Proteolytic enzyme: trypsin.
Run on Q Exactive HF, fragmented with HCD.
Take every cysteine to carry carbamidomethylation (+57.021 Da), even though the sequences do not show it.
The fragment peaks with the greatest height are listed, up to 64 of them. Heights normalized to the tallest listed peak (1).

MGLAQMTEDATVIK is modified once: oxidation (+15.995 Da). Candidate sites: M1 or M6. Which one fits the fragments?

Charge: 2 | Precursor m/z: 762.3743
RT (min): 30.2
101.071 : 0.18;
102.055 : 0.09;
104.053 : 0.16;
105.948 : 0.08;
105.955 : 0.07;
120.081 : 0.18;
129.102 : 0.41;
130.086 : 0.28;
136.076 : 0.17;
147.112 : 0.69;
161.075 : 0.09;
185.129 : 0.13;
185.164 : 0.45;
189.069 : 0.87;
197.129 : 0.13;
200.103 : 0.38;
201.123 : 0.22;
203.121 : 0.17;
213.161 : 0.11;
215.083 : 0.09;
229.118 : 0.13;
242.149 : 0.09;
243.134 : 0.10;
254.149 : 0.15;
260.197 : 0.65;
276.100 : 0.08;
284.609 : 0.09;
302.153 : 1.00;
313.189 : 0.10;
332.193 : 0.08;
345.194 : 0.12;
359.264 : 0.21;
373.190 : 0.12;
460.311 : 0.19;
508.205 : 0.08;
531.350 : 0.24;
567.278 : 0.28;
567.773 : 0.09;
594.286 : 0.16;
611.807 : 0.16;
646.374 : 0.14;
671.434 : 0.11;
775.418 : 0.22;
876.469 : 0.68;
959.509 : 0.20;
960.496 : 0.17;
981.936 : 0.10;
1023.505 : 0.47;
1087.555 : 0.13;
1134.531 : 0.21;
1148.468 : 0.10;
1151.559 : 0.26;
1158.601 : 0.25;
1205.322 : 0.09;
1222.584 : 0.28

The site that agrees with b2 at 189.069, b3 at 302.153 and y9 at 1023.505 is M6 and not M1. The modification is located at M6, i.e. MGLAQM[+15.9949]TEDATVIK.

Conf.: high, 99%
Fragment ions:
  147.112 y1
  260.197 y2
  359.264 y3
  460.311 y4
  531.350 y5
  646.374 y6
  775.418 y7
  876.469 y8
  1023.505 y9
  1151.559 y10
  1222.584 y11
  611.807 y11++
  189.069 b2
  302.153 b3
  373.190 b4
  129.102 y1-H2O
  130.086 y1-NH3
  1087.555 y10-CH4SO
  1134.531 y10-NH3
  567.278 y10-H2O++
  567.773 y10-NH3++
  1158.601 y11-CH4SO
  1148.468 b11-NH3
  161.075 a2
  345.194 a4
  185.129 LA internal
  185.164 VI-CO internal
  200.103 AQ internal
  201.123 TV internal
  213.161 VI internal
  242.149 GLA internal
  276.100 QM[+15.9949] internal
  313.189 LAQ internal
  101.071 imm Q
  102.055 imm E
  104.053 imm M